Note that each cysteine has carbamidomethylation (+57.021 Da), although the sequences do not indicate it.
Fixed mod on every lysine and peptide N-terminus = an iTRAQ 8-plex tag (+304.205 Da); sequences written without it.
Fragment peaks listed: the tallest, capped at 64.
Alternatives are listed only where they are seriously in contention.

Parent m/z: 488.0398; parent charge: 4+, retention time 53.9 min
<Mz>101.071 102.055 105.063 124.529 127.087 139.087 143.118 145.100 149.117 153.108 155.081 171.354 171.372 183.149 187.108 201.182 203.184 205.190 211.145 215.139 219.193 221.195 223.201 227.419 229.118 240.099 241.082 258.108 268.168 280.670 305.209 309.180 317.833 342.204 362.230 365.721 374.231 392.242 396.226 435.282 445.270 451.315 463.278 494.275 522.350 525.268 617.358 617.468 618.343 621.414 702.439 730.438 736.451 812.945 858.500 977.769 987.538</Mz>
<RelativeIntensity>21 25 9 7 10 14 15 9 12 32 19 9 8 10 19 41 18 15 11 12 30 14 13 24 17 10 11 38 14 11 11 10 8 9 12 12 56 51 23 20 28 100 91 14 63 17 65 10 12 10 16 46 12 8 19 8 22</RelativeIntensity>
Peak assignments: 451.315 [y1], 522.350 [y2], 621.414 [y3], 736.451 [y4], 392.242 [b1], 463.278 [b2], 617.358 [b4], 730.438 [b5], 858.500 [b6], 987.538 [b7], 445.270 [b2-H2O], 435.282 [a2], 702.439 [a5], 127.087 [int(PG-CO)], 155.081 [int(PG)], 229.118 [int(LD)], 240.099 [int(QE-H2O)], 258.108 [int(QE)], 101.071 [immonium Q], 102.055 [immonium E], 305.209 [intact tag]
Candidate: SAPGIQELLDVAK
Certainty: 0.99
Other possibilities: -
Chemical formula: C73[13C]14H149N21[15N]2O26 | Precursor error: -7.9 ppm | Intensity explained: 55% | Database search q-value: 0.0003 | Residues the ladder does not order: P3-G4

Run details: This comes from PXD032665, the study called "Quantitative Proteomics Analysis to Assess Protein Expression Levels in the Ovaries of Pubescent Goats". Source species: Capra hircus. The sample: strain: Anhui white goat; material: ovary; itraq mix: prepubertal and pubertal ovaries. Digest: trypsin. Analysis was carried out on Q Exactive HF.